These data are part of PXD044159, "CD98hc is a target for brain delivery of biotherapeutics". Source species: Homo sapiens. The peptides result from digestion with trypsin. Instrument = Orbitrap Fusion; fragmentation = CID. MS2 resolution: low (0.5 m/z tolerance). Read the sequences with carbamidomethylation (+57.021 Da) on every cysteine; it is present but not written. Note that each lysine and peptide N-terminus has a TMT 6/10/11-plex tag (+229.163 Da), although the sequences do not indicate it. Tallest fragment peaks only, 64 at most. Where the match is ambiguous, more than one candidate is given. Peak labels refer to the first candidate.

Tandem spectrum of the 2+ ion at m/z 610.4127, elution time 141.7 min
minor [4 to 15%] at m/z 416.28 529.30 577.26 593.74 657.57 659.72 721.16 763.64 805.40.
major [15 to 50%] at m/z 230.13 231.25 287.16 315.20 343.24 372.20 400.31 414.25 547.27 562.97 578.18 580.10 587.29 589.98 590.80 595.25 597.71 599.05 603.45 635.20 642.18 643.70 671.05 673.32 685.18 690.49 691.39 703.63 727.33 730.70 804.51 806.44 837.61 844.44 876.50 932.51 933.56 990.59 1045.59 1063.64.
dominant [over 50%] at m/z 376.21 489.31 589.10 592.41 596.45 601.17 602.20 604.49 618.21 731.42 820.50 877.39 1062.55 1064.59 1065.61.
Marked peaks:
601.17: p-H2O²⁺
489.31: y2
376.21: y1
820.50: y5
731.42: b5
618.21: b4
400.31: b2
844.44: b6
547.27: b3
673.32: y4
372.20: a2
287.16: b1
933.56: y6
529.30: b3-H2O
First choice: GIFAIIK (prob. 0.85)
Theoretical neutral mass: 1218.8106 Da
Backbone bonds with an ion: 6 of 6
Measured neutral mass: 1218.811 Da
Order taken from the database: none